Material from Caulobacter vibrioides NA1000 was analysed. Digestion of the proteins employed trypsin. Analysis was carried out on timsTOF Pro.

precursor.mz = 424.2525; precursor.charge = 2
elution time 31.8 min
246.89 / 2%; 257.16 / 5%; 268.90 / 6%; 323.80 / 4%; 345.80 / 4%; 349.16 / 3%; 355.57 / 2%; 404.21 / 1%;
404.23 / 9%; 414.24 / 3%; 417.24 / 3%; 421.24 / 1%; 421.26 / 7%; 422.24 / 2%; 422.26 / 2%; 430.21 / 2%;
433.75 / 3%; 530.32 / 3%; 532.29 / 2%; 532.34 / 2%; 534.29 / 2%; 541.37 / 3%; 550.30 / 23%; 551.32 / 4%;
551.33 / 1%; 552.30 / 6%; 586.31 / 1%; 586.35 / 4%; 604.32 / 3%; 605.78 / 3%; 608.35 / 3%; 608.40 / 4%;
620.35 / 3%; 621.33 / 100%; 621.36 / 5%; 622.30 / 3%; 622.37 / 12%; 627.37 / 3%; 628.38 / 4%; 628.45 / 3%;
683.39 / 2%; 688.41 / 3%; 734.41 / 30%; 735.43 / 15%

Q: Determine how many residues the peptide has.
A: 7 amino acid residues.

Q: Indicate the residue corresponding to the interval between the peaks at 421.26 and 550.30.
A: The step is 129.04; glutamine (Q) with deamidation has residue mass 129.04 and matches it.

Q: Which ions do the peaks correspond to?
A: 257.16 y_2-NH3; 404.23 y_3-NH3; 421.26 y_3; 532.29 y_4-H2O; 550.30 y_4; 604.32 y_5-NH3; 621.33 y_5; 734.41 y_6

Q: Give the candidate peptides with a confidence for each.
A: ILAQ(deam)FVR [secure, 98%]

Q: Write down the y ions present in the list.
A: y3, y4, y5 and y6.

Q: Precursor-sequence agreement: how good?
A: By calculation the m/z is 424.2554, which means an error of -6.9 ppm.